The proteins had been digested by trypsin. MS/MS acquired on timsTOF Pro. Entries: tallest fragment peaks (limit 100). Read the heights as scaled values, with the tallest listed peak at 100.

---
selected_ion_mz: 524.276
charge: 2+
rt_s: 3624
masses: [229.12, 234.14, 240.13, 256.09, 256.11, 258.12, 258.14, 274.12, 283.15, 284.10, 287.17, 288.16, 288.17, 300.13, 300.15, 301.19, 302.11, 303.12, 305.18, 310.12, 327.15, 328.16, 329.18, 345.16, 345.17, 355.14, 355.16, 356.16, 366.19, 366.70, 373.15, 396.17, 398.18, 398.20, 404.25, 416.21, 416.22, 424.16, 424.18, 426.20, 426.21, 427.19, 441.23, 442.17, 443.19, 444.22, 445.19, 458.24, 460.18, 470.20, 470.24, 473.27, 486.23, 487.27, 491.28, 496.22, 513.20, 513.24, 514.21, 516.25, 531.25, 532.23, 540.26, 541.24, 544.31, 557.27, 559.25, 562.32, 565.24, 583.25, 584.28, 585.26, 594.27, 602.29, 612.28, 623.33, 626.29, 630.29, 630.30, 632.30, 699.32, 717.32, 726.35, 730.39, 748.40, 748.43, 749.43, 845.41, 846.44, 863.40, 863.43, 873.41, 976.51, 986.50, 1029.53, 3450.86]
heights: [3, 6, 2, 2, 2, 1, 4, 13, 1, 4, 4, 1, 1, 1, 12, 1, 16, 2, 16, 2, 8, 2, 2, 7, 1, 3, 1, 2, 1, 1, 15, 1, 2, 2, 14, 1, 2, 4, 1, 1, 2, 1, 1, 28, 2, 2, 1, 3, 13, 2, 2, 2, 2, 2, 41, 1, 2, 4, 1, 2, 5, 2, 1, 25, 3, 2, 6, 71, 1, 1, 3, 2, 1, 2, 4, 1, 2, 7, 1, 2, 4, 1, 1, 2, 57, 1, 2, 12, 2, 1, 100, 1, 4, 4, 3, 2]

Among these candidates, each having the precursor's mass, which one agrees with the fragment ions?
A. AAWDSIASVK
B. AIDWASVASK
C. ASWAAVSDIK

B; AIDWASVASK.

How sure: secure
Interpreted peaks: 863.43: y8 | 562.32: y6 | 748.40: y7 | 491.28: y5 | 305.18: y3 | 302.11: internal-DW | 373.15: internal-DWA | 404.25: y4 | 460.18: internal-DWAS | 274.12: internal-DW-CO | 845.41: y8-H2O | 300.15: b3 | 327.15: internal-WAS-H2O | 345.16: internal-WAS | 234.14: y2 | 976.51: y9 | 258.14: internal-ASV | 287.17: y3-H2O | 544.31: y6-H2O | 458.24: a4 | 229.12: internal-ID | 557.27: b5 | 240.13: internal-ASV-H2O | 473.27: y5-H2O | 329.18: internal-ASVA | 486.23: b4 | 730.39: y7-H2O | 444.22: internal-WASV | 626.29: b6-H2O | 258.12: internal-WA | 366.19: y7-NH3 2+